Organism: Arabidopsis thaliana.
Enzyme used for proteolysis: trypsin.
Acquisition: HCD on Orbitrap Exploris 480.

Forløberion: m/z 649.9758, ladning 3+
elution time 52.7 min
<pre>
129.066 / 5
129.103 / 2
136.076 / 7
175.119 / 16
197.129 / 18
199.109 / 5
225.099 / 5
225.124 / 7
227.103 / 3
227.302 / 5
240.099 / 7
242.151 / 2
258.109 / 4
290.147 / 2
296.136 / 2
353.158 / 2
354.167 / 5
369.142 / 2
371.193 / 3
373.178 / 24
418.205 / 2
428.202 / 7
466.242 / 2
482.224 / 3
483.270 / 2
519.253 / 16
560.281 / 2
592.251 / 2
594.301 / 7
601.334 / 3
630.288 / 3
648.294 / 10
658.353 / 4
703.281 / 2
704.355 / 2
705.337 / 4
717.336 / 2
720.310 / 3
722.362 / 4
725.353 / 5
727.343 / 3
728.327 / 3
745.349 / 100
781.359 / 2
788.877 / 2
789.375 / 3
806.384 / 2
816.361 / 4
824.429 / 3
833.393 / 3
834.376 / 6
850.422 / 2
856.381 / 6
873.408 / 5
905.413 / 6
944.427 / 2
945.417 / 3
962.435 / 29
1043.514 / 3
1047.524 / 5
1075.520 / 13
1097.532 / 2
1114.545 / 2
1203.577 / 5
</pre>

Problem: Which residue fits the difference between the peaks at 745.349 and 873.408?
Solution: That is a gap of 128.059, so it matches glutamine (Q) (residue mass 128.059).

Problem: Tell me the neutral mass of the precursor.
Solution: Evaluating 3 × (m/z − 1.00728) gives 1946.906 Da.

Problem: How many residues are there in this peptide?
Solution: It contains 17 residues.

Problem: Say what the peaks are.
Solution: y6 at 745.349 | b9 at 962.435 | y6++ at 373.178 | a2 at 197.129 | y4 at 519.253 | y1 at 175.119 | b10 at 1075.520 | y5 at 648.294 | y7-H2O++ at 428.202 | b2 at 225.124 | internal-EQ-H2O at 240.099 | y7-NH3 at 856.381 | b7 at 834.376 | b8 at 905.413 | y7 at 873.408 | internal-AG at 129.066 | internal-PE-CO at 199.109 | b3 at 354.167 | a10 at 1047.524 | internal-SH at 225.099 | b11 at 1203.577 | b7-H2O at 816.361 | internal-EQ at 258.109 | y14-NH3++ at 789.375 | y6-NH3 at 728.327 | internal-PE at 227.103 | b4 at 482.224 | y5-H2O at 630.288 | y9 at 1043.514 | y6-H2O at 727.343 | internal-IEQ at 371.193 | y10 at 1114.545 | y3 at 418.205 | internal-SHA at 296.136 | internal-QSH at 353.158 | a7 at 806.384 | y14-H2O++ at 788.877 | internal-LQ at 242.151 | y2 at 290.147 | b9-H2O at 944.427 | y10-NH3 at 1097.532

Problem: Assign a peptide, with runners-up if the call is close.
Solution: [-17.0265]-QIEQQSHAGLQPETQDR - high, 99%

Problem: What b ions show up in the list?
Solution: b2, b3, b4, b7, b8, b9, b10 and b11.

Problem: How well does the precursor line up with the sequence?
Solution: The calculated m/z equals 649.9767; accordingly, the error equals -1.4 ppm.

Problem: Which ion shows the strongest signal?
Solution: That's y6 at m/z 745.349, in other words the last 6 residues (PETQDR), charge 1+.

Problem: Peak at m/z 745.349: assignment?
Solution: Ion y6 is the peak at m/z 745.349: the last 6 residues (PETQDR), charge 1+.